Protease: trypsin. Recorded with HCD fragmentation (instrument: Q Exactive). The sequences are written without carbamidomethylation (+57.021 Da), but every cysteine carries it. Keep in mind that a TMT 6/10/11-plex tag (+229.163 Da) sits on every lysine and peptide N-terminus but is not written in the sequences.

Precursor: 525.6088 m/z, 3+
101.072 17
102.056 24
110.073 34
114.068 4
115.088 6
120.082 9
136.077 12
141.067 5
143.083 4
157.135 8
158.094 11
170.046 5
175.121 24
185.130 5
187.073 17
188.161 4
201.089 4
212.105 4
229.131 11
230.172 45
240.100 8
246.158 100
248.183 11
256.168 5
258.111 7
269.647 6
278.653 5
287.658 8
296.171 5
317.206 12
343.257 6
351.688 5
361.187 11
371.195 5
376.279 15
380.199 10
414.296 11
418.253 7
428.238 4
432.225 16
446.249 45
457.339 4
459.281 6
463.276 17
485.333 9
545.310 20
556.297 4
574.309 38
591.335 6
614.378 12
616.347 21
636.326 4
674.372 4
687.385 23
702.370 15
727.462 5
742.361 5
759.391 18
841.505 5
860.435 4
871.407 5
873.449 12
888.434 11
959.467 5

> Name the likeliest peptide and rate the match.
1. SEQQGEAALADAR (near certain, 99%)

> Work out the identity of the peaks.
y1 (175.121), y2 (246.158), y3 (361.187), y4 (432.225), y5 (545.310), y6 (616.347), y7 (687.385), y9 (873.449), b1 (317.206), b2 (446.249), b3 (574.309), b4 (702.370), b5 (759.391), b6 (888.434), b7 (959.467), y1-17 (158.094), y2-17 (229.131), b2-18 (428.238), b3-18 (556.297), b5-17 (742.361), b6-17 (871.407), a2 (418.253), a4 (674.372), a6 (860.435), int AA-28 (115.088), int AA (143.083), int AL-28 (157.135), int AL (185.130), int GE (187.073), int EA (201.089), int EQ-18 (240.100), int AAL (256.168), int EQ (258.111), int ALAD (371.195), Q immonium (101.072), E immonium (102.056), intact tag (230.172)

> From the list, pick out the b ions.
b1, b2, b3, b4, b5, b6 and b7.

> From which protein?
Keratin, type II cuticular Hb1 (Krt81, Q9ERE2, Mus musculus), residues 353 to 365; the same sequence is also encoded elsewhere (other genes: 2).

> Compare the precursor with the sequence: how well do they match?
Calculated m/z: 525.6039; error: +9.3 ppm.